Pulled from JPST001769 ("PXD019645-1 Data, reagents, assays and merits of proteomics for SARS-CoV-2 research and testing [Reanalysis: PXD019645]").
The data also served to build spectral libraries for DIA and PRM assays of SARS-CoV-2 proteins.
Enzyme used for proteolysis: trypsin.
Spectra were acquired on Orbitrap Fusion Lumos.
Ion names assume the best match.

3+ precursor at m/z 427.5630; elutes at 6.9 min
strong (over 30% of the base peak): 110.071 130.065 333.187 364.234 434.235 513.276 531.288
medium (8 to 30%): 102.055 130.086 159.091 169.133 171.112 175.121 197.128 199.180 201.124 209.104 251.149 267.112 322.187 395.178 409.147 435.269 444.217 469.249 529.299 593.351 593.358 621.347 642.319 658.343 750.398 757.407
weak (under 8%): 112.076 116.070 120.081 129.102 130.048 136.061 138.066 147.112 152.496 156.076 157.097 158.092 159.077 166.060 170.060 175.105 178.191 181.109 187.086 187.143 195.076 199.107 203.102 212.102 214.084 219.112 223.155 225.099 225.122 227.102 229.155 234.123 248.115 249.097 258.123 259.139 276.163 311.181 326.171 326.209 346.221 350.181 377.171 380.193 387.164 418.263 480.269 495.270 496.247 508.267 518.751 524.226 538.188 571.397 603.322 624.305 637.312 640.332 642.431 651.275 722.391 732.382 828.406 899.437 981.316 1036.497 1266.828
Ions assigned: 102.055 = imm E, 110.071 = imm H, 158.092 = y1-NH3, 159.077 = int TG, 159.091 = imm W, 171.112 = int PT-CO, 175.121 = y1, 199.107 = int PT, 199.180 = a2, 209.104 = y4-NH3++, 223.155 = int LH-CO, 227.102 = int EP, 251.149 = int LH, 258.123 = int AW, 259.139 = y2-NH3, 276.163 = y2, 311.181 = b5++, 322.187 = int LHA, 333.187 = y3, 346.221 = b3-H2O, 364.234 = b3, 387.164 = int AWE, 434.235 = y4, 435.269 = b4, 508.267 = int LHAW, 513.276 = y5-H2O, 518.751 = y9-H2O++, 524.226 = int HAWE, 531.288 = y5, 593.351 = a5, 621.347 = b5, 642.319 = y6-H2O, 722.391 = a6, 732.382 = b6-H2O, 750.398 = b6, 828.406 = y7-H2O, 899.437 = y8-H2O, 1036.497 = y9-H2O
Putative peptide: LLHAWEPTGTR
Estimated probability: 0.95
Lower-ranked matches: LHLAWEPTGTR (confidence 0.05)
Mods: none
Theoretical neutral mass: 1279.6673 Da
Precursor error: -0.1 ppm
Share of listed intensity explained: 59%
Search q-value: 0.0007
Observed mass: 1279.667 Da
Residues the ladder does not order: L1-H3